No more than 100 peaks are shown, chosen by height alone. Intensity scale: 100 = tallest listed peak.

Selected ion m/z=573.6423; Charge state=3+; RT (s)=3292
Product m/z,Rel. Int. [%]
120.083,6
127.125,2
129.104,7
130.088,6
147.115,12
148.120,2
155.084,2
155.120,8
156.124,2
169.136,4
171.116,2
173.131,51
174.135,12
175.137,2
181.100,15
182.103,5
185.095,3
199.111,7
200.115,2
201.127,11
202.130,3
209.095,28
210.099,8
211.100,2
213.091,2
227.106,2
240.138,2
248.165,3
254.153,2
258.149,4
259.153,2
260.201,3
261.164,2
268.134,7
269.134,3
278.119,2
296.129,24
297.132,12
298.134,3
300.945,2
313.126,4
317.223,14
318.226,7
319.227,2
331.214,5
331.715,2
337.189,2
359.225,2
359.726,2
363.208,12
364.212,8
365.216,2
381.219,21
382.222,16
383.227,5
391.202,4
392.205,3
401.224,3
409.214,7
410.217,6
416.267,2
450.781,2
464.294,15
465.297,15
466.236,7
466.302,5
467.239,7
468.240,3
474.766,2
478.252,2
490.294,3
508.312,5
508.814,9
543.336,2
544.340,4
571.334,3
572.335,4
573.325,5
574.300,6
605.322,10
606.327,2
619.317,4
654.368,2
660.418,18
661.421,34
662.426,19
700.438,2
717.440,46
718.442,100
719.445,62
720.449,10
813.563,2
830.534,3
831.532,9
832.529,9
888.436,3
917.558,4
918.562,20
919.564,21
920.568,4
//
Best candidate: FDKEVPDGLIDELTK
Assignment confidence: 0.90
Competing matches: -
Formula: C77H123N17O27 | Calculated monoisotopic mass: 1717.8774 Da | Cleavages seen: 6 of 14 | Measured neutral mass: 1717.905 Da
What each peak is:
Imm-F 120.08
y1-H2O 129.10
y1-NH3 130.09
y1 147.12
y1 M+1 148.12
y2 248.17
a3 363.21
b3 391.20
y4 490.29
y5 605.32
y5 M+1 606.33
b5 619.32
Apparently also in the isolation window: EPSLGPVFGLK, charge 2, m/z 572.33; its peaks: b2 227.11, y2 260.20, y3 317.22, y4 464.29, y6 660.42, y7 717.44, y9 917.56

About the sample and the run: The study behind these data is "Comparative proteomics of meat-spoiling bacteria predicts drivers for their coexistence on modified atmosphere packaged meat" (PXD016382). Conditions of this sample: material: bacterial cells; medium: meat simulation medium; time: exponential growth phase. The protein sample was treated with trypsin for digestion. MS/MS on Q Exactive HF-X, fragmentation by HCD.